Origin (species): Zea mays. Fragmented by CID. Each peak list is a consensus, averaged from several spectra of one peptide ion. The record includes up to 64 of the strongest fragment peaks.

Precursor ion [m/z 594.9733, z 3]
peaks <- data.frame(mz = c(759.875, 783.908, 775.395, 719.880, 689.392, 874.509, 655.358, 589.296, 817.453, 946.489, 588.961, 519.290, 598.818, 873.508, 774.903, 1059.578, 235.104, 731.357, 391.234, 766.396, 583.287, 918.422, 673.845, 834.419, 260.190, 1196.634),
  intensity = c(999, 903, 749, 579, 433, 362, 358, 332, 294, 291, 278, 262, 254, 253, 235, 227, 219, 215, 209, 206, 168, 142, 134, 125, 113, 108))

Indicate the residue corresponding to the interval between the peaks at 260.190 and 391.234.
The peaks are 131.044 apart, matching methionine (M) with residue mass 131.040.

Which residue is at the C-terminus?
Lysine, written K.

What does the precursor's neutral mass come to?
From (m/z − 1.00728) × 3 we get 1781.898 Da.

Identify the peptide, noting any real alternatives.
1) DTQEIHLEQGLQMLK [high, 99%]

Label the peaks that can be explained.
260.19	y2
391.23	y3
519.29	y4
588.96	precursor-H2O+++
589.30	precursor-NH3+++
598.82	y10++
655.36	y11++
689.39	y6
719.88	y12++
774.90	y13-H2O++
775.40	y13-NH3++
783.91	y13++
817.45	y7
834.42	y14++
946.49	y8
1059.58	y9
1196.63	y10

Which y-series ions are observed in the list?
y2, y3, y4, y6, y7, y8, y9, y10, y11, y12, y13 and y14.